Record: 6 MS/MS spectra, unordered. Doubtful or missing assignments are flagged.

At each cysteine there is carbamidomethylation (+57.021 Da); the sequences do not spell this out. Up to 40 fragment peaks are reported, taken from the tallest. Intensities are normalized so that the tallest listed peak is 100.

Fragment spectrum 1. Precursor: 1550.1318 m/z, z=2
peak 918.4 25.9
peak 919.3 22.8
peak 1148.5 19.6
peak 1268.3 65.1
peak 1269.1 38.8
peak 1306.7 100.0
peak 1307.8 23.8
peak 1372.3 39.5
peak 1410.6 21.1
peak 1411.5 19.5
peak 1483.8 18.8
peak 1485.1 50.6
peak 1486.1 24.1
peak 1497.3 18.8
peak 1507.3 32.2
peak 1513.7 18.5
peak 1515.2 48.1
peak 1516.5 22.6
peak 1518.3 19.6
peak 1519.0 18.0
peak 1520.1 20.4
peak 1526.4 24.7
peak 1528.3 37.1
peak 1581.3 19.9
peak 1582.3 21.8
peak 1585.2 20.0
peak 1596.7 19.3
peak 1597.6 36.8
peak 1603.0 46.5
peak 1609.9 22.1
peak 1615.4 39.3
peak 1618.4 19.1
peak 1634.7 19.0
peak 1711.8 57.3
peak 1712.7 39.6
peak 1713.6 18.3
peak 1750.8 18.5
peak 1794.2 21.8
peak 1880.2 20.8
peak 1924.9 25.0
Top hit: ELLMPDDMDDLVDADDFDDGENWQER as its M+1 isotope - 90%
Modified residues: none
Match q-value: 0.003
Order taken from the database: P5-V12, A14-D15, D16-F17, G20-R26
Fragment assignments:
- y7, 918.4
- y9, 1148.5
- y22^2, 1306.7
- y23^2, 1372.3
- y11, 1410.6
- y11+i, 1411.5
- y25^2, 1485.1
- y13, 1596.7
- y14, 1711.8
- y14+i, 1712.7

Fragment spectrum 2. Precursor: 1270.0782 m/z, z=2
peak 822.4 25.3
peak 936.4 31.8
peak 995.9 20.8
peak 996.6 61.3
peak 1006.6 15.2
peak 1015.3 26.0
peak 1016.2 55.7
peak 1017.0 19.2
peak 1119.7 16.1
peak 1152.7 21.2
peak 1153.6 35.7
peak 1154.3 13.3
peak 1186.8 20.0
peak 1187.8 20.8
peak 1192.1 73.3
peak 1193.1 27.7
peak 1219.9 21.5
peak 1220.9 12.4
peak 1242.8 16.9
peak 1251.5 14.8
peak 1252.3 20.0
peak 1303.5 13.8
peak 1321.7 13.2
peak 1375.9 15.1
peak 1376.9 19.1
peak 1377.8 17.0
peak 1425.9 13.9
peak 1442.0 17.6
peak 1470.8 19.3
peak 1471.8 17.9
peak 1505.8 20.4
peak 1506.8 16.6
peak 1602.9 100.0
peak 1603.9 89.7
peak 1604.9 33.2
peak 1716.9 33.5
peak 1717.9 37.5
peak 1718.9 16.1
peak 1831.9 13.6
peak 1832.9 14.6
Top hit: AYGSAKEDNPPCELCGAAMELVR as its M+1 isotope - 90%
Modified residues: only the fixed ones
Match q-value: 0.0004
Order taken from the database: A1-Y2, G3-E7, P11-E13, C15-R23
Fragment assignments:
- b8, 822.4
- b9, 936.4
- y9, 1006.6
- y10, 1119.7
- y21^2, 1152.7
- y13, 1505.8
- y13+i, 1506.8
- y14, 1602.9
- y14+i, 1603.9
- y15, 1716.9
- y15+i, 1717.9
- y16, 1831.9
- y16+i, 1832.9

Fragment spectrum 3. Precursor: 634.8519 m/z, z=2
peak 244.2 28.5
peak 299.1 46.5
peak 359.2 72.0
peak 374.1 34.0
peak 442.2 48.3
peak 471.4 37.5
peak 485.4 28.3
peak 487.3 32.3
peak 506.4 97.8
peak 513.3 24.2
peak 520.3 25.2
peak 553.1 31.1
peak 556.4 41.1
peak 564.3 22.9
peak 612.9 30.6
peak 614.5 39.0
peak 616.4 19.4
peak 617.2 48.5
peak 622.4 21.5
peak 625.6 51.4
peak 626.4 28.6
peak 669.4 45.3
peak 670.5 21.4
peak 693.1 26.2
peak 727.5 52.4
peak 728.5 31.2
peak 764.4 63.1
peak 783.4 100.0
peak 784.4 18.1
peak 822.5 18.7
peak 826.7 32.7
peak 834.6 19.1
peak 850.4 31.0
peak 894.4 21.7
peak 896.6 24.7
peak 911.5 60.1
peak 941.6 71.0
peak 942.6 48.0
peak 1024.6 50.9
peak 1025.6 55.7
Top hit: YYDVLEKLPK as its M+1 isotope - 99%
Modified residues: none
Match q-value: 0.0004
Order taken from the database: P9-K10
Fragment assignments:
- y2, 244.2
- a2, 299.1
- b3, 442.2
- y8^2, 471.4
- y4, 485.4
- a4, 513.3
- y9^2, 553.1
- y5, 614.5
- prec-H2O^2, 625.6
- y6, 727.5
- y6+i, 728.5
- b6, 783.4
- b6+i, 784.4
- y7, 826.7
- b7-NH3, 894.4
- b7, 911.5
- y8, 941.6
- y8+i, 942.6
- b8, 1024.6

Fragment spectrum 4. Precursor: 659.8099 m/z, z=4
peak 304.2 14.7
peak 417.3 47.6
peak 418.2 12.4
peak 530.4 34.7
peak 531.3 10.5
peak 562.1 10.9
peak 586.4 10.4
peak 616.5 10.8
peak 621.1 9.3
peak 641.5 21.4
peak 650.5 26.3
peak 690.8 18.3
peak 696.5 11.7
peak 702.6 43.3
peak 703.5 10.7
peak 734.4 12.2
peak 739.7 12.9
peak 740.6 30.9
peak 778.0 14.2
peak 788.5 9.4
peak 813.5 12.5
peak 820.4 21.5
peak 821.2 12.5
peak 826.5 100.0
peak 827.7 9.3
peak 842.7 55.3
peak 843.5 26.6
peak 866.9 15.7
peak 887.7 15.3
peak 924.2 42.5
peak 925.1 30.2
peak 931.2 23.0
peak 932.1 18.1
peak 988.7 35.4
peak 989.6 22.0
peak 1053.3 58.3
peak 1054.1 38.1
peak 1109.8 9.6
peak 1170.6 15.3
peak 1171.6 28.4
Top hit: SAGKFPWSGTDRDYDYEELLER as its M+2 isotope - 99%
Modified residues: none
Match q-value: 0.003
Order taken from the database: S1-A2, G3-W7, G9-D15, E21-R22
Fragment assignments:
- y2, 304.2
- y3, 417.3
- y3+i, 418.2
- y4, 530.4
- y4+i, 531.3
- b15^3, 562.1
- b16^3, 616.5
- y15^3, 621.1
- b18^3, 702.6
- b20^3, 778.0
- y6, 788.5
- y20^3, 826.5
- b15^2, 842.7
- y14^2, 887.7
- b16^2, 924.2
- y15^2, 931.2
- b17^2, 988.7
- b18^2, 1053.3
- b19^2, 1109.8

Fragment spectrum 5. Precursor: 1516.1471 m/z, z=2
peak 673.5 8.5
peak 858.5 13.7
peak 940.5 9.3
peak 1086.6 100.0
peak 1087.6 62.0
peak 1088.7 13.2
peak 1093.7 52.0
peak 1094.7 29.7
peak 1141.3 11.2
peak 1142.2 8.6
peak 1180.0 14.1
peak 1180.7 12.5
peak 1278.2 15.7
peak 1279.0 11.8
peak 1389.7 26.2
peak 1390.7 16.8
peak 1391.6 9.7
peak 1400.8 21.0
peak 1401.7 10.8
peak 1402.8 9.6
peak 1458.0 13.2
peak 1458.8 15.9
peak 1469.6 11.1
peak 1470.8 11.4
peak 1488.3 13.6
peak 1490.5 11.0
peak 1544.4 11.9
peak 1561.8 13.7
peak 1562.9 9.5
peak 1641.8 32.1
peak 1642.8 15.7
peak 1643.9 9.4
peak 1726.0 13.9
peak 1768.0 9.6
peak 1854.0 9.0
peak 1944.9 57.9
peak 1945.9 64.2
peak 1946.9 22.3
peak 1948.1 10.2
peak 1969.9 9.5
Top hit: TVCDAAGCVKDEYGDSTDPMGGAGPISGDK as its M+1 isotope - 60%
Fragment assignments:
- y7, 673.5
- y10, 858.5
- y12, 1086.6
- y12+i, 1087.6
- y26^2, 1278.2
- y15, 1389.7
- y15+i, 1390.7
- b13, 1469.6
- b13+i, 1470.8
- y17, 1561.8
- y17+i, 1562.9
- b15, 1641.8
- b15+i, 1642.8
- y19, 1854.0
- b18, 1944.9
- b18+i, 1945.9

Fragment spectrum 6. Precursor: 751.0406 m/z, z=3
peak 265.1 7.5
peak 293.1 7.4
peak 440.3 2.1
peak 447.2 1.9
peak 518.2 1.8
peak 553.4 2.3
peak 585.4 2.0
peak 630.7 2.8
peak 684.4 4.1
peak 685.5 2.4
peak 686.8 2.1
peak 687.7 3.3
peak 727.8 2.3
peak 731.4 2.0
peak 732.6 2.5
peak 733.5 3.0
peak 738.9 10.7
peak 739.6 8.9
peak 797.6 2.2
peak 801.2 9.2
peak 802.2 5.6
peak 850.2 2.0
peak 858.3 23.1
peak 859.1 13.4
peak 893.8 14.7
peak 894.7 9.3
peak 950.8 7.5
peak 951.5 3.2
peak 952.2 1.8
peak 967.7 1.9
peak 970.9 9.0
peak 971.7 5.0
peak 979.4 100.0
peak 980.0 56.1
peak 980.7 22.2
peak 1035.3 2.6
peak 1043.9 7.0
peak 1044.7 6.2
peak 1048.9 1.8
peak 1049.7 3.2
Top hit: YEGNANVELYEGLLMLQHR as its M+2 isotope - 90% or YEGNAN[+0.9840]VELYEGLLMLQHR as its M+1 isotope - 5%
The 1 Da shift has two readings: isotope or deamidation.
Modified residues: none
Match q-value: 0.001
Order taken from the database: Y1-E2, V7-E8, Y10-L13, Q17-R19
Fragment assignments (top candidate):
- a2, 265.1
- b2, 293.1
- y3, 440.3
- y4, 553.4
- y10^2, 630.7
- y5, 684.4
- y11^2, 686.8
- y6, 797.6
- y13^2, 801.2
- y14^2, 858.3
- y15^2, 893.8
- y16^2, 950.8
- y17^2, 979.4

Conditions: Organism of origin: Chlamydomonas reinhardtii. Protease: trypsin. Fragment m/z values are accurate only to about 0.5.